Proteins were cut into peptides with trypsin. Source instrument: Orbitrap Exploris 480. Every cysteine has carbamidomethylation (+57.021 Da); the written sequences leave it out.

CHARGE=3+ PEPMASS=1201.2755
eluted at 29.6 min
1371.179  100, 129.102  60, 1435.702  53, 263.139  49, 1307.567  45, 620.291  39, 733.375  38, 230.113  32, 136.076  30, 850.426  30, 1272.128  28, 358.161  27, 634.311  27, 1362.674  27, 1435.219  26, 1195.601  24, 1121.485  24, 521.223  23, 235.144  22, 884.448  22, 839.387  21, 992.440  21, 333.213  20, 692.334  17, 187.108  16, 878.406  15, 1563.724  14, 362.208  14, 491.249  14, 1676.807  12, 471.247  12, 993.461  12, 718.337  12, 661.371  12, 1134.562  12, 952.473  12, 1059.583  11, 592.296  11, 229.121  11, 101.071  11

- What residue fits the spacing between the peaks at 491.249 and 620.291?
  The peaks are 129.042 apart, matching glutamate (E) with residue mass 129.043.

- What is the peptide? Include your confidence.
  VYVEELKPTPEGDLEILLQKWENDECAQKK (prob. 0.99)

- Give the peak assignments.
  {"101.07": "Imm-Q", "129.10": "y1-H2O", "136.08": "Imm-Y", "229.12": "internal VE", "235.14": "a2", "263.14": "b2", "358.16": "internal VEE", "362.21": "b3", "471.25": "b8-NH3^2", "491.25": "b4", "521.22": "internal YVEE", "592.30": "a5", "620.29": "b5", "718.34": "y11^2", "733.38": "b6", "850.43": "b15^2", "878.41": "y7", "992.44": "y8", "1059.58": "b9", "1121.49": "y9", "1195.60": "p-NH3^3", "1272.13": "y21^2", "1307.57": "y10", "1362.67": "y23-NH3^2", "1371.18": "y23^2", "1435.22": "y24^2", "1563.72": "y12", "1676.81": "y13"}

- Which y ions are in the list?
  y7, y8, y9, y10, y11, y12, y13, y21, y23 and y24.